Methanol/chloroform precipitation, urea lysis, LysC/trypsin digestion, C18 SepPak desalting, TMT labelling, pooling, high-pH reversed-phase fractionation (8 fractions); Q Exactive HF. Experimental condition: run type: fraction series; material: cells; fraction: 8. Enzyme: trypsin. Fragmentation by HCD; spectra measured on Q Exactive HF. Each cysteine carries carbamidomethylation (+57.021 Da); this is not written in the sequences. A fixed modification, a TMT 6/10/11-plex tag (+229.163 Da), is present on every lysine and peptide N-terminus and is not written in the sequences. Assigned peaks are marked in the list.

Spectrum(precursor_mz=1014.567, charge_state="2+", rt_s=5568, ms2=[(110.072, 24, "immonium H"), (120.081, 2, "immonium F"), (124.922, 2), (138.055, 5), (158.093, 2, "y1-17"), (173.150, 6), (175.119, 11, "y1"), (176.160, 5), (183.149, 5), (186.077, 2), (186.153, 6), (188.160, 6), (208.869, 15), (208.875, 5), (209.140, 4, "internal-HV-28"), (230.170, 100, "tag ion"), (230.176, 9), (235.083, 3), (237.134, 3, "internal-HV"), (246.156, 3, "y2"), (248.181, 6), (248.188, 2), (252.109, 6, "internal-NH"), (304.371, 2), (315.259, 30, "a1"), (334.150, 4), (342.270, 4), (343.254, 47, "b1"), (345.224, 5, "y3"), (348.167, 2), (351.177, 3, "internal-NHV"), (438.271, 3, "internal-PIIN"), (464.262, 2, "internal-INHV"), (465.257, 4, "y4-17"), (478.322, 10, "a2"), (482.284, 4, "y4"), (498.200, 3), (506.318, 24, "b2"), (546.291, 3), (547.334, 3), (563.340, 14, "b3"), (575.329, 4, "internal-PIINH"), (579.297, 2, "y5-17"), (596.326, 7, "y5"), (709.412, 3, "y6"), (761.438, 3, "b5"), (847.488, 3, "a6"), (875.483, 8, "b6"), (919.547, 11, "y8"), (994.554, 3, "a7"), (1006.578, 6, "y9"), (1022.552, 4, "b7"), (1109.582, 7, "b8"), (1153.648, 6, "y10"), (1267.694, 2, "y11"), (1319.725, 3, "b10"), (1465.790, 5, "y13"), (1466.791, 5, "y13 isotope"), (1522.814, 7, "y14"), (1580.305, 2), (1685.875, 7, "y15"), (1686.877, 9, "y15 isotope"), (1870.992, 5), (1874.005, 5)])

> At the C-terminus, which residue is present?
R (arginine).

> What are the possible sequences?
{"LYGPTNFSPIINHVAR": "99%"}

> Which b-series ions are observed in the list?
b1, b2, b3, b5, b6, b7, b8 and b10.

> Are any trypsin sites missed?
There are none.